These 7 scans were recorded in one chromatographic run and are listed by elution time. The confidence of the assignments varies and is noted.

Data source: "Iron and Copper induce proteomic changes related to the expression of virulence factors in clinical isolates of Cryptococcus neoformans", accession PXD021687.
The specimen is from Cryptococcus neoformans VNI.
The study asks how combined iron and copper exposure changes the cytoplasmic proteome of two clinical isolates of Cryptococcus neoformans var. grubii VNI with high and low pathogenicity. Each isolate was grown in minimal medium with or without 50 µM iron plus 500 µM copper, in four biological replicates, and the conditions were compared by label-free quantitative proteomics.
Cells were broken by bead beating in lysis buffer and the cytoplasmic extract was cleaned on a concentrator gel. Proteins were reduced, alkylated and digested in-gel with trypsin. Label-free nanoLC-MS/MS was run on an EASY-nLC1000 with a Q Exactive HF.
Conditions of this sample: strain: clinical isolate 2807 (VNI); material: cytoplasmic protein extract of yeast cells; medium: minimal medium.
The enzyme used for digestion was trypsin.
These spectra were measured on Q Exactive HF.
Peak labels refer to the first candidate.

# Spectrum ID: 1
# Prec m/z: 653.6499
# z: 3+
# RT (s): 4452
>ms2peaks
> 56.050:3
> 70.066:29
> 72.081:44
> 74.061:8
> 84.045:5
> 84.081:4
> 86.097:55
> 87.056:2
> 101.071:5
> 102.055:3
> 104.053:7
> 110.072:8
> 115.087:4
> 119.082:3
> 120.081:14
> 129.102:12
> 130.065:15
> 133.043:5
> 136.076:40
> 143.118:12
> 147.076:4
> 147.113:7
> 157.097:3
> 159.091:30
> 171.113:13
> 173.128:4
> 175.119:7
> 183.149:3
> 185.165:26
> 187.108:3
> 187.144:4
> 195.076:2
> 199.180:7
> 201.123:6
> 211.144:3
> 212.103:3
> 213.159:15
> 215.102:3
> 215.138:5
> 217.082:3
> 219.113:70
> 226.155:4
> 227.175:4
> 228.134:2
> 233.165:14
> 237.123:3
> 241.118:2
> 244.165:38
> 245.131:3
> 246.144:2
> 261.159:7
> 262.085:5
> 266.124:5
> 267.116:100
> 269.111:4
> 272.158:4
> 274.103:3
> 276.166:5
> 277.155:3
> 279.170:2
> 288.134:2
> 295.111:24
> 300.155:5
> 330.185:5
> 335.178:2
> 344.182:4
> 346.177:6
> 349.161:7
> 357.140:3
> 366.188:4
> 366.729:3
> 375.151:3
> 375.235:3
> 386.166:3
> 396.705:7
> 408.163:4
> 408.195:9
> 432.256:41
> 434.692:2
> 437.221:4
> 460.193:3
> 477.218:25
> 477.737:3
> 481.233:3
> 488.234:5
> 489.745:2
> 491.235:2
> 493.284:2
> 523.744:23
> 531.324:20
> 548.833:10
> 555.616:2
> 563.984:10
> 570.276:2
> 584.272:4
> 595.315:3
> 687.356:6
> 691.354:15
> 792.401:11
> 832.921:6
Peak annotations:
  175.119 y1
  276.166 y2
  375.235 y3
  432.256 y4
  531.324 y5
  691.354 y6
  346.177 y6++
  792.401 y7
  396.705 y7++
  489.745 y8++
  832.921 y14++
  555.616 y14+++
  295.111 b2
  386.166 b6++
  434.692 b7++
  491.235 b8++
  584.272 b9++
  481.233 y8-NH3++
  267.116 a2
  129.102 int. VG-CO
  157.097 int. VG
  173.128 int. VT-CO
  183.149 int. PL-CO
  201.123 int. VT
  211.144 int. PL
  212.103 int. PN
  262.085 int. TC(cam)
  266.124 int. HQ
  288.134 int. WT
  349.161 int. PNH
  477.218 int. PNHQ
  687.356 int. PNHQPL
  70.066 imm(P)
  72.081 imm(V)
  74.061 imm(T)
  84.045 imm(Q-NH3)
  86.097 imm(L/I)
  87.056 imm(N)
  101.071 imm(Q)
  104.053 imm(M)
  110.072 imm(H)
  133.043 imm(C(cam))
  136.076 imm(Y)
  159.091 imm(W)
Suggested sequence: YMPNHQPLWTC(cam)VGVTR
Probability correct: 99%
Modified residues: carbamidomethylation on C11; Elemental formula: C87H131N25O23S2; Matched intensity: 58%; Precursor neutral mass: 1957.928 Da; Order taken from the database: Y1-M2, P3-Q6

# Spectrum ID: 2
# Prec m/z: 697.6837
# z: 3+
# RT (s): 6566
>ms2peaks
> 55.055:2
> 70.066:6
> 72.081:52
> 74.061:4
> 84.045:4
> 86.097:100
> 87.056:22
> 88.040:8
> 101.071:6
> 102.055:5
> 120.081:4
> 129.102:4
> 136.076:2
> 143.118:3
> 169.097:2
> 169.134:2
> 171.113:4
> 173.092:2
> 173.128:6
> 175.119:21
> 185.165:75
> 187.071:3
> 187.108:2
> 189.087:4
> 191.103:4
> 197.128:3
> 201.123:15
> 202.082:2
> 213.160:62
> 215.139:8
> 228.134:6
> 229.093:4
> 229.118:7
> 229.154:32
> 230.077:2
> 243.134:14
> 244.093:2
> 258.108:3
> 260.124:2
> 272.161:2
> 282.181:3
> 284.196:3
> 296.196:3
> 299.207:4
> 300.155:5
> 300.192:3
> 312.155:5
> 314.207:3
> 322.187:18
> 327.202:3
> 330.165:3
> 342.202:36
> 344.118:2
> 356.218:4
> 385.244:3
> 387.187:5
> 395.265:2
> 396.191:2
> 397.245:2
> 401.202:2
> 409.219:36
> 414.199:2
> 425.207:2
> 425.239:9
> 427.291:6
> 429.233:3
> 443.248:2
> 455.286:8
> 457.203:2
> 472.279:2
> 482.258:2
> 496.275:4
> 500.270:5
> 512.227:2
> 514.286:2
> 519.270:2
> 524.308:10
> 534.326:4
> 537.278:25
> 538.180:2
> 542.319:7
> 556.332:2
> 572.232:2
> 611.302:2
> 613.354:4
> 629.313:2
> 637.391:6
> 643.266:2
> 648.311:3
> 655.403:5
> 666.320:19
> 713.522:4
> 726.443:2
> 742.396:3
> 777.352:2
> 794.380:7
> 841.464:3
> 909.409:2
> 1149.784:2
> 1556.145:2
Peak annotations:
  175.119 y1
  322.187 y2
  409.219 y3
  537.278 y4
  666.320 y5
  794.380 y6
  909.409 y7
  512.227 y8++
  213.160 b2
  342.202 b3
  455.286 b4
  542.319 b5
  655.403 b6
  726.443 b7
  841.464 b8
  519.270 y4-H2O
  648.311 y5-H2O
  777.352 y6-NH3
  524.308 b5-H2O
  637.391 b6-H2O
  185.165 a2
  314.207 a3
  427.291 a4
  173.128 int. LS-CO
  187.071 int. AD
  201.123 int. LS
  202.082 int. ND-CO
  215.139 int. LE-CO
  228.134 int. LN
  229.093 int. NN
  229.118 int. DL
  230.077 int. ND
  243.134 int. LE
  244.093 int. DQ
  258.108 int. QE
  272.161 int. SLA
  300.155 int. LAD
  312.155 int. ELS-H2O
  330.165 int. ELS
  344.118 int. NND
  356.218 int. LEL
  385.244 int. LSLA
  387.187 int. SLAD
  414.199 int. ADLN
  443.248 int. LELS
  457.203 int. DLNN
  72.081 imm(V)
  84.045 imm(E-H2O)
  86.097 imm(L/I)
  87.056 imm(N)
  88.040 imm(D)
  101.071 imm(Q)
  102.055 imm(E)
  120.081 imm(F)
Suggested sequence: VLELSLADLNNDQEQSFR
Probability correct: 99%
Modified residues: none; Elemental formula: C89H143N25O33; Matched intensity: 80%; Precursor neutral mass: 2090.029 Da; Order taken from the database: V1-L2, L9-N10

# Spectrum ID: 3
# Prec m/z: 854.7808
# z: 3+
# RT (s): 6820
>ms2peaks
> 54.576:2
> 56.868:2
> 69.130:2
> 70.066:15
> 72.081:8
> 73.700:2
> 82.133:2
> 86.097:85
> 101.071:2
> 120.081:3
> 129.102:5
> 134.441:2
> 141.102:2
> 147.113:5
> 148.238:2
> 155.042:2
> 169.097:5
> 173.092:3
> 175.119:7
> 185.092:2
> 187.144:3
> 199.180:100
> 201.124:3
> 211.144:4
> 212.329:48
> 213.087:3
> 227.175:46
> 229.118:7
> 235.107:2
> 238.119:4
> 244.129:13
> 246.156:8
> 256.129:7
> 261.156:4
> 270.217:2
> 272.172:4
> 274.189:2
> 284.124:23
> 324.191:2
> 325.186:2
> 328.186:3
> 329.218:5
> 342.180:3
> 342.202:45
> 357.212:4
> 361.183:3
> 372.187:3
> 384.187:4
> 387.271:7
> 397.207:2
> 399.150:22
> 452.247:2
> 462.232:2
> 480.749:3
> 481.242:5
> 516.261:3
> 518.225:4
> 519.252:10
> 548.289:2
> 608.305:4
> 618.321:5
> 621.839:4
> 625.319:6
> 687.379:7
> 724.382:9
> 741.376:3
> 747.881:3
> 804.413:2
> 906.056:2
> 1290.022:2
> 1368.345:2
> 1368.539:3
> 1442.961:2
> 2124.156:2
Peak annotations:
  175.119 y1
  274.189 y2
  387.271 y3
  687.379 y6
  480.749 y8++
  227.175 b2
  342.202 b3
  625.319 b6
  324.191 b3-H2O
  199.180 a2
  141.102 int. PA-CO
  169.097 int. PA
  185.092 int. DP-CO
  201.124 int. ID-CO
  211.144 int. PL
  213.087 int. DP
  229.118 int. ID
  284.124 int. DPA
  325.186 int. PNI
  328.186 int. DLV
  397.207 int. IDPA
  399.150 int. DPAD
  608.305 int. PADPNI
  70.066 imm(P)
  72.081 imm(V)
  86.097 imm(L/I)
Suggested sequence: LIDPADPNIKEDPLAC(cam)LNADLVR
Probability correct: 90%
Modified residues: carbamidomethylation on C16; Elemental formula: C111H184N30O37S; Matched intensity: 66%; Precursor neutral mass: 2561.321 Da; Order taken from the database: P4-D6, P7-A15, C16-L17, N18-D20
Further peaks fit a co-eluting peptide: FDPSAQFLSVVGTDAR, charge 2, m/z 855.43; its peaks: y2 246.156, y3 361.183, y4 462.232, b5 518.225, y5 519.252, y6 618.321

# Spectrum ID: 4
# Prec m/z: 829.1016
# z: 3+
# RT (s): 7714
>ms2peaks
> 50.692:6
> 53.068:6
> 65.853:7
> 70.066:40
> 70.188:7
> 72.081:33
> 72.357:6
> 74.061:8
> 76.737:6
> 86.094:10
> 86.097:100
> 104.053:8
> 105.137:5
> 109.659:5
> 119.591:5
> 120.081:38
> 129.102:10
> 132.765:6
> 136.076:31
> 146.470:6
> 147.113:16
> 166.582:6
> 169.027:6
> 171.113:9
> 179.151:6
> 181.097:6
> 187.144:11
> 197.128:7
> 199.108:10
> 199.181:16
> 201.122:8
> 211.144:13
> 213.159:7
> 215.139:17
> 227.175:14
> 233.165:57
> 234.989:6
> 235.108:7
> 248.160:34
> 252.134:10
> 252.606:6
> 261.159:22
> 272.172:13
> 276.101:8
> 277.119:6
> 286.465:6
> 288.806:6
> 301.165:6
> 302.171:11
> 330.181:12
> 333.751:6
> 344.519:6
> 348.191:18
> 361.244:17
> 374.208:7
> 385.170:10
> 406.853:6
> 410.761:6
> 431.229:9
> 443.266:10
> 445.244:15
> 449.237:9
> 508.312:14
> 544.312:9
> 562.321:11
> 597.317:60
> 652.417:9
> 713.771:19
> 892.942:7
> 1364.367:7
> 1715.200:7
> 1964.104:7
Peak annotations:
  147.113 y1
  74.061 y1++
  248.160 y2
  361.244 y3
  508.312 y4
  261.159 b2
  348.191 b3
  562.321 b5
  129.102 y1-H2O
  330.181 b3-H2O
  443.266 b4-H2O
  544.312 b5-H2O
  233.165 a2
  171.113 int. TP-CO
  181.097 int. TP-H2O
  187.144 int. IT-CO
  197.128 int. IT-H2O
  199.108 int. TP
  201.122 int. IS
  211.144 int. PL
  215.139 int. IT
  235.108 int. YA
  302.171 int. SIT
  374.208 int. PLY
  385.170 int. PTAD
  445.244 int. PLYA
  70.066 imm(P)
  72.081 imm(V)
  86.097 imm(L/I)
  120.081 imm(F)
  136.076 imm(Y)
Suggested sequence: FISITPLYAPTADGTTDNVFITK
Probability correct: 90%
Modified residues: none; Elemental formula: C115H177N25O36; Matched intensity: 63%; Precursor neutral mass: 2484.283 Da; Order taken from the database: F1-I2, I4-T5, P6-V19

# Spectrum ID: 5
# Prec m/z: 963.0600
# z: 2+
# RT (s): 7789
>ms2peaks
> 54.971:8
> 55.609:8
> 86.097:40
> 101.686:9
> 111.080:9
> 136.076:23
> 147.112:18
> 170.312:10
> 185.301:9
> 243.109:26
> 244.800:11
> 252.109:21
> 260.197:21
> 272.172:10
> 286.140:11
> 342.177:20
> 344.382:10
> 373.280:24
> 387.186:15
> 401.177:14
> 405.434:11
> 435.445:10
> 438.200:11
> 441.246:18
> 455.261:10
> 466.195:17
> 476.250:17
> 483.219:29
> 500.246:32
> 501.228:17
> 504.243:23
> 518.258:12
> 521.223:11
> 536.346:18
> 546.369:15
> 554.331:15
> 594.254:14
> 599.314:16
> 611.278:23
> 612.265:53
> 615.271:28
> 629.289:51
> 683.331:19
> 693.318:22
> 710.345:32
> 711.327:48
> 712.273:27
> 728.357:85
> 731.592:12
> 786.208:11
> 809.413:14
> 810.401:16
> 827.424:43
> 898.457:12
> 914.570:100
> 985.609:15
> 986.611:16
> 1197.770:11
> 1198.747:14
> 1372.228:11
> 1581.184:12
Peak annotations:
  147.112 y1
  260.197 y2
  373.280 y3
  536.346 y4
  914.570 y8
  985.609 y9
  1197.770 y11
  286.140 b3
  387.186 b4
  501.228 b5
  629.289 b6
  728.357 b7
  827.424 b8
  483.219 b5-H2O
  611.278 b6-H2O
  612.265 b6-NH3
  710.345 b7-H2O
  711.327 b7-NH3
  809.413 b8-H2O
  810.401 b8-NH3
  243.109 int. NQ
  342.177 int. NQV
  401.177 int. GTNQ
  441.246 int. NQVV
  86.097 imm(L/I)
  136.076 imm(Y)
  986.611 y9 13C
Suggested sequence: LDGTNQVVIAPPALYLLK
Probability correct: 99%
Modified residues: none; Elemental formula: C90H149N21O25; Matched intensity: 62%; Precursor neutral mass: 1924.105 Da; Order taken from the database: L1-G3, P11-L14

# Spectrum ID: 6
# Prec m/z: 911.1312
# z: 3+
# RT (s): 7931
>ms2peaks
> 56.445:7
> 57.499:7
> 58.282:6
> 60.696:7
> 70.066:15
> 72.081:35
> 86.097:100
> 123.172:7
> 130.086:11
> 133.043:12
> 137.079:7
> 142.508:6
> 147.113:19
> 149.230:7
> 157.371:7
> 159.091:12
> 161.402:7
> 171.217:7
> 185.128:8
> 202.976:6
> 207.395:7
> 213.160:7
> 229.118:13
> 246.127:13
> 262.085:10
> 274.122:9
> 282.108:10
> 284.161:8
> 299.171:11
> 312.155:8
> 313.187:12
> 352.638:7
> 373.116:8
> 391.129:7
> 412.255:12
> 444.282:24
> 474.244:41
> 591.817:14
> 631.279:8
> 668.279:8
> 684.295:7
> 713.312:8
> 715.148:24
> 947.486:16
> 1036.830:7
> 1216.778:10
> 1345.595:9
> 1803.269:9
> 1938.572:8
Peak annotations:
  147.113 y1
  444.282 y4
  947.486 y9
  474.244 y9++
  185.128 b2
  313.187 b4
  412.255 b5
  130.086 y1-NH3
  213.160 int. LV
  229.118 int. VE
  246.127 int. C(cam)I-CO
  262.085 int. TC(cam)
  274.122 int. C(cam)I
  373.116 int. ETC(cam)-H2O
  391.129 int. ETC(cam)
  70.066 imm(P)
  72.081 imm(V)
  86.097 imm(L/I)
  133.043 imm(C(cam))
  159.091 imm(W)
Suggested sequence: AIGAVGNATQWLVETC(cam)IPGDFSPTVK
Probability correct: 60%
Other possibilities: other [40%]
Precursor neutral mass: 2730.372 Da

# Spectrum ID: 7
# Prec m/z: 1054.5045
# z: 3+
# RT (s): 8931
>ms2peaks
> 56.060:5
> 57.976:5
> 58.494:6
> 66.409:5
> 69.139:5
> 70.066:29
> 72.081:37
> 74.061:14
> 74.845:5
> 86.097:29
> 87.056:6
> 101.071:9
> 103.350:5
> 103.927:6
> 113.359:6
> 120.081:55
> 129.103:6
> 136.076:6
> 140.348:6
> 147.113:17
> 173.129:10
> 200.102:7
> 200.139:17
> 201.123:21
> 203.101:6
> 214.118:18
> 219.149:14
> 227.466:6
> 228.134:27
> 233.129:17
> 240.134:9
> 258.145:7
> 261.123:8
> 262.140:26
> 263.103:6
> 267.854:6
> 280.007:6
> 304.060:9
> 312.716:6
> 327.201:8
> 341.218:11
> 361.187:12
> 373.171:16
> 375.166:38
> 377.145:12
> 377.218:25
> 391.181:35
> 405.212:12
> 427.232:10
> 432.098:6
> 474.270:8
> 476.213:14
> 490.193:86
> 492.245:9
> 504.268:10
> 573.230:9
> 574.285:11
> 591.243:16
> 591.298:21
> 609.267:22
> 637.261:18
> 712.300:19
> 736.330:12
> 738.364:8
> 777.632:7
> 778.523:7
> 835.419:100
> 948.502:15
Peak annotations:
  147.113 y1
  74.061 y1++
  262.140 y2
  391.181 y3
  504.268 y4
  591.298 y5
  738.364 y6
  835.419 y7
  948.502 y8
  201.123 b2
  258.145 b3
  405.212 b4
  492.245 b5
  129.103 y1-H2O
  373.171 y3-H2O
  240.134 b3-H2O
  173.129 a2
  377.218 a4
  200.102 int. AQ
  200.139 int. NI-CO
  214.118 int. VN
  228.134 int. NI
  233.129 int. PY-CO
  261.123 int. PY
  263.103 int. DF
  327.201 int. VNI
  341.218 int. NIL
  361.187 int. FVN
  375.166 int. PYN
  377.145 int. NDF
  474.270 int. FVNI
  476.213 int. TPYN
  490.193 int. PYND
  574.285 int. PFSLE
  637.261 int. PYNDF
  736.330 int. PYNDFV
  70.066 imm(P)
  72.081 imm(V)
  86.097 imm(L/I)
  87.056 imm(N)
  101.071 imm(Q)
  120.081 imm(F)
  136.076 imm(Y)
Suggested sequence: VTGFSNSEEAQTPYNDFVNILPFSLEDK
Probability correct: 90%
Modified residues: none; Elemental formula: C142H209N33O49; Matched intensity: 81%; Precursor neutral mass: 3160.492 Da; Order taken from the database: V1-T2, N6-I20